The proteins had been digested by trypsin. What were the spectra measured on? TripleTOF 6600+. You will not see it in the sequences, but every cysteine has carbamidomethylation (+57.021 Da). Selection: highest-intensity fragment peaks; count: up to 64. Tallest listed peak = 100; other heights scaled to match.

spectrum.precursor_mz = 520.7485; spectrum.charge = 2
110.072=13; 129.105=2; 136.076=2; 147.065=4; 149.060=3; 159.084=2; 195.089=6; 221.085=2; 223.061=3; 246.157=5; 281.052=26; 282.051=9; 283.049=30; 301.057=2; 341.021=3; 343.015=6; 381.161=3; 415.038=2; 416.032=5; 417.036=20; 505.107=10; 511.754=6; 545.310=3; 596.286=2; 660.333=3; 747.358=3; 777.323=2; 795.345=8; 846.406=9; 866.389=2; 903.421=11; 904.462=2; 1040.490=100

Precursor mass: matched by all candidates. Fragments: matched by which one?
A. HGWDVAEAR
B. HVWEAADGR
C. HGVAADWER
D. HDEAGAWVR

Option A, HGWDVAEAR. Matched b and y ions: 9 for A, 2 for B, 4 for C and 2 for D.

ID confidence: 99%
Marked peaks: 110.072 Imm-H, 195.089 b2, 246.157 y2, 381.161 b3, 545.310 y5, 660.333 y6, 777.323 b7-18, 795.345 b7, 846.406 y7, 866.389 b8, 903.421 y8, 1040.490 precursor